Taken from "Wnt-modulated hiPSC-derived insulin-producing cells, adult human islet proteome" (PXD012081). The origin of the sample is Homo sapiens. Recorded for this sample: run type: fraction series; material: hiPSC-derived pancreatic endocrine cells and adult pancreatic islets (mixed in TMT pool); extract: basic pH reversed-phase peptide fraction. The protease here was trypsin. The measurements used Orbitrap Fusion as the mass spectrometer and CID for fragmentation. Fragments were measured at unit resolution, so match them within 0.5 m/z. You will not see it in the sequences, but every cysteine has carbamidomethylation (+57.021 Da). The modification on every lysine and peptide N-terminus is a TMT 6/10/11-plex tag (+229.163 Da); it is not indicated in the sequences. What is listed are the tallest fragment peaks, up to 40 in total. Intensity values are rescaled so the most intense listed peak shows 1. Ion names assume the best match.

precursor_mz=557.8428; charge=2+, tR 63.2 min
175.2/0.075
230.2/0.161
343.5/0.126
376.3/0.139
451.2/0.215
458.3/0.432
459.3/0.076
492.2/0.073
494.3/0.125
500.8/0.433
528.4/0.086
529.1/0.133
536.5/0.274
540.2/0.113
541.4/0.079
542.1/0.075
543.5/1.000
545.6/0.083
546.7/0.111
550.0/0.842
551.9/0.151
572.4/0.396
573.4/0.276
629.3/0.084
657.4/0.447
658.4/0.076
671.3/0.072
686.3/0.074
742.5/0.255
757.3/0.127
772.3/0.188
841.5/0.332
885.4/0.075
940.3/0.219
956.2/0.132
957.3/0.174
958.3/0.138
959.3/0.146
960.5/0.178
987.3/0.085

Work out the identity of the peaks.
175.2 [y1 +R]; 657.4 [y6]; 772.3 [y7 +D]; 343.5 [b1 +I]; 458.3 [b2 +D]; 629.3 [b4 +GN]; 742.5 [b5 +L]; 841.5 [b6 +V]; 459.3 [b2 M+1]; 658.4 [y6 M+1]

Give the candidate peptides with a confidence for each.
IDGNLVVR
Confidence: fairly confident
Close rivals: ISLNPSVR (doubtful)
Different peptides fit this precursor.

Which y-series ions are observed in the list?
y1, y6 and y7.

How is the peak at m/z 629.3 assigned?
m/z 629.3 represents b4, namely the first 4 residues (IDGN), charge 1+.

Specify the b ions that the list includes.
b1, b2, b4, b5 and b6.

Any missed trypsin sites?
No, none.